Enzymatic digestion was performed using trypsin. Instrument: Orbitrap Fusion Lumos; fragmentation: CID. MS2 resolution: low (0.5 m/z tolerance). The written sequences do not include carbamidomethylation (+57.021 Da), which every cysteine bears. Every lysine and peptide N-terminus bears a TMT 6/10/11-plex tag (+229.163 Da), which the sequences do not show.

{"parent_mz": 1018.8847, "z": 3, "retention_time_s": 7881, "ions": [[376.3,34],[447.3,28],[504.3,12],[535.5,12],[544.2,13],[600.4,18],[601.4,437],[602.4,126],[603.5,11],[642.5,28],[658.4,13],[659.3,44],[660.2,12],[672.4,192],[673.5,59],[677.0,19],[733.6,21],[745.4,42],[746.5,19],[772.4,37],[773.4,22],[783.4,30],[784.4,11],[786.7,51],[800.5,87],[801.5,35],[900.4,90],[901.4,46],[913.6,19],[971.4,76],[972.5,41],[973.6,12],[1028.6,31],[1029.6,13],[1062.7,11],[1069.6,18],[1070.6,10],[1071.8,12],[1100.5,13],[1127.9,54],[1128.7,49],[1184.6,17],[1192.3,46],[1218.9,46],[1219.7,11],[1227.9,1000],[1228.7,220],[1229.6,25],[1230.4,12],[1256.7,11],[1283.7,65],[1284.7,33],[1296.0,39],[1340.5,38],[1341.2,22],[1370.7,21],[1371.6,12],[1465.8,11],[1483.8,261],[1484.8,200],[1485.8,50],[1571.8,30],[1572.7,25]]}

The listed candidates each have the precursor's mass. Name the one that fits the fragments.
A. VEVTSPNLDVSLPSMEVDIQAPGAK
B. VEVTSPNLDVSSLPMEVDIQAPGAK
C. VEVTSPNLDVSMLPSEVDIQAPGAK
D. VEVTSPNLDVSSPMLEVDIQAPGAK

Selected: A, VEVTSPNLDVSLPSMEVDIQAPGAK. Series b and y, matched ions: 19 for A, 17 for B, 16 for C and 16 for D.

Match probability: 0.99
Ions assigned: y1 at 376.3, y2 at 447.3, y4 at 601.4, y4 isotope at 602.4, b4 at 658.4, y5 at 672.4, y5 isotope at 673.5, b12-H2O(2+) at 733.6, b5 at 745.4, b5 isotope at 746.5, y6-NH3 at 783.4, y6-NH3 isotope at 784.4, y13(2+) at 786.7, y6 at 800.5, y6 isotope at 801.5, b15(2+) at 900.4, y7 at 913.6, y8 at 1028.6, y8 isotope at 1029.6, b9 at 1184.6, b20(2+) at 1192.3, b21(2+) at 1227.9, b10 at 1283.7, b10 isotope at 1284.7, b24(2+) at 1340.5, b12 at 1483.8, b12 isotope at 1484.8, y13 at 1571.8, y13 isotope at 1572.7